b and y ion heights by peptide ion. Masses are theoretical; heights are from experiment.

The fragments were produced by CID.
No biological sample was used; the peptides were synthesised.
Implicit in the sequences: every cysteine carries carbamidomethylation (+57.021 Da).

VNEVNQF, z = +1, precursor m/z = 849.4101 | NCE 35
x: 294.145, abundance: 4, id: y2
x: 343.161, abundance: 15, id: b3
x: 408.188, abundance: 32, id: y3
x: 442.230, abundance: 11, id: b4
x: 507.256, abundance: 10, id: y4
x: 556.273, abundance: 28, id: b5
x: 636.299, abundance: 12, id: y5
x: 684.331, abundance: 100, id: b6
x: 750.342, abundance: 3, id: y6

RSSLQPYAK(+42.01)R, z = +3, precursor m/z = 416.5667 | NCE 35
x: 175.119, abundance: 4, id: y1
x: 208.634, abundance: 3, id: y3++
x: 222.632, abundance: 1, id: b4++
x: 286.661, abundance: 47, id: b5++
x: 331.172, abundance: 4, id: b3
x: 335.188, abundance: 4, id: b6++
x: 338.692, abundance: 100, id: y5++
x: 345.224, abundance: 3, id: y2
x: 402.722, abundance: 9, id: y6++
x: 444.257, abundance: 22, id: b4
x: 452.238, abundance: 4, id: b8++
x: 572.315, abundance: 50, id: b5
x: 579.325, abundance: 3, id: y4
x: 676.378, abundance: 45, id: y5

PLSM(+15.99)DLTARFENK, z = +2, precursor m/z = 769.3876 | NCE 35
x: 261.156, abundance: 18, id: y2
x: 537.267, abundance: 18, id: y4
x: 560.238, abundance: 36, id: b5
x: 639.313, abundance: 18, id: b11++
x: 664.319, abundance: 100, id: y11++
x: 673.323, abundance: 27, id: b6
x: 693.368, abundance: 27, id: y5
x: 696.335, abundance: 64, id: b12++
x: 720.861, abundance: 27, id: y12++
x: 845.407, abundance: 9, id: b8
x: 865.453, abundance: 36, id: y7
x: 978.537, abundance: 73, id: y8
x: 1001.508, abundance: 18, id: b9
x: 1093.564, abundance: 18, id: y9
x: 1277.620, abundance: 55, id: b11
x: 1327.631, abundance: 18, id: y11
x: 1391.662, abundance: 9, id: b12

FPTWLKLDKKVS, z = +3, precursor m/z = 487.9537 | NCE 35
x: 205.118, abundance: 1, id: y2
x: 245.128, abundance: 11, id: b2
x: 288.671, abundance: 2, id: y5++
x: 333.213, abundance: 2, id: y3
x: 345.213, abundance: 8, id: y6++
x: 346.176, abundance: 2, id: b3
x: 387.221, abundance: 3, id: b6++
x: 409.261, abundance: 3, id: y7++
x: 443.763, abundance: 7, id: b7++
x: 461.308, abundance: 9, id: y4
x: 465.803, abundance: 7, id: y8++
x: 501.276, abundance: 3, id: b8++
x: 558.842, abundance: 14, id: y9++
x: 565.324, abundance: 3, id: b9++
x: 576.335, abundance: 5, id: y5
x: 609.366, abundance: 51, id: y10++
x: 629.371, abundance: 3, id: b10++
x: 645.340, abundance: 2, id: b5
x: 657.893, abundance: 100, id: y11++
x: 678.906, abundance: 9, id: b11++
x: 689.419, abundance: 7, id: y6
x: 773.434, abundance: 9, id: b6
x: 817.514, abundance: 1, id: y7

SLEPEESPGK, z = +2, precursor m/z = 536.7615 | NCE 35
x: 201.123, abundance: 25, id: b2
x: 301.187, abundance: 6, id: y3
x: 330.166, abundance: 29, id: b3
x: 372.182, abundance: 7, id: y7++
x: 388.219, abundance: 8, id: y4
x: 436.703, abundance: 15, id: y8++
x: 517.262, abundance: 2, id: y5
x: 646.304, abundance: 1, id: y6
x: 685.304, abundance: 3, id: b6
x: 743.357, abundance: 100, id: y7
x: 772.336, abundance: 3, id: b7
x: 872.400, abundance: 28, id: y8

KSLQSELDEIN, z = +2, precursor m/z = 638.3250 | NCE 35
x: 246.145, abundance: 10, id: y2
x: 329.218, abundance: 3, id: b3
x: 375.187, abundance: 4, id: y3
x: 451.235, abundance: 2, id: b8++
x: 457.277, abundance: 12, id: b4
x: 490.214, abundance: 9, id: y4
x: 515.756, abundance: 32, id: b9++
x: 544.309, abundance: 6, id: b5
x: 572.298, abundance: 72, id: b10++
x: 603.298, abundance: 10, id: y5
x: 673.352, abundance: 13, id: b6
x: 732.341, abundance: 3, id: y6
x: 786.436, abundance: 28, id: b7
x: 819.373, abundance: 13, id: y7
x: 901.463, abundance: 15, id: b8
x: 947.432, abundance: 3, id: y8
x: 1030.505, abundance: 85, id: b9
x: 1060.516, abundance: 2, id: y9
x: 1143.589, abundance: 100, id: b10

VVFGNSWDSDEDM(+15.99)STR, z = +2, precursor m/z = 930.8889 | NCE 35
x: 363.199, abundance: 4, id: y3
x: 510.234, abundance: 4, id: y4
x: 517.277, abundance: 2, id: b5
x: 604.309, abundance: 2, id: b6
x: 625.261, abundance: 7, id: y5
x: 729.776, abundance: 3, id: y12++
x: 754.304, abundance: 8, id: y6
x: 758.286, abundance: 6, id: y13++
x: 790.388, abundance: 3, id: b7
x: 831.820, abundance: 100, id: y14++
x: 869.331, abundance: 9, id: y7
x: 881.355, abundance: 5, id: y15++
x: 905.415, abundance: 9, id: b8
x: 956.363, abundance: 19, id: y8
x: 992.447, abundance: 1, id: b9
x: 1071.390, abundance: 28, id: y9
x: 1107.474, abundance: 4, id: b10
x: 1236.517, abundance: 3, id: b11
x: 1257.469, abundance: 17, id: y10
x: 1344.501, abundance: 12, id: y11
x: 1351.544, abundance: 3, id: b12
x: 1458.544, abundance: 4, id: y12
x: 1498.579, abundance: 3, id: b13
x: 1515.565, abundance: 6, id: y13
x: 1662.634, abundance: 3, id: y14

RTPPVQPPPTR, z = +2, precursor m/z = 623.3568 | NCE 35
x: 175.119, abundance: 2, id: y1
x: 258.156, abundance: 13, id: b2
x: 276.167, abundance: 1, id: y2
x: 340.198, abundance: 2, id: b6++
x: 388.724, abundance: 6, id: b7++
x: 437.251, abundance: 3, id: b8++
x: 446.256, abundance: 2, id: y8++
x: 452.262, abundance: 1, id: b4
x: 470.272, abundance: 3, id: y4
x: 485.777, abundance: 3, id: b9++
x: 494.782, abundance: 43, id: y9++
x: 536.301, abundance: 7, id: b10++
x: 545.306, abundance: 6, id: y10++
x: 551.330, abundance: 18, id: b5
x: 567.325, abundance: 45, id: y5
x: 679.389, abundance: 100, id: b6
x: 695.383, abundance: 5, id: y6
x: 776.441, abundance: 4, id: b7
x: 794.452, abundance: 3, id: y7
x: 873.494, abundance: 1, id: b8
x: 891.505, abundance: 10, id: y8
x: 970.547, abundance: 6, id: b9
x: 988.557, abundance: 96, id: y9
x: 1071.595, abundance: 36, id: b10
x: 1089.605, abundance: 51, id: y10

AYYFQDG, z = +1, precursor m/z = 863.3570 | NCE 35
x: 319.125, abundance: 10, id: y3
x: 398.171, abundance: 22, id: b3
x: 466.193, abundance: 20, id: y4
x: 545.239, abundance: 28, id: b4
x: 629.257, abundance: 41, id: y5
x: 673.298, abundance: 77, id: b5
x: 788.325, abundance: 100, id: b6
x: 792.320, abundance: 1, id: y6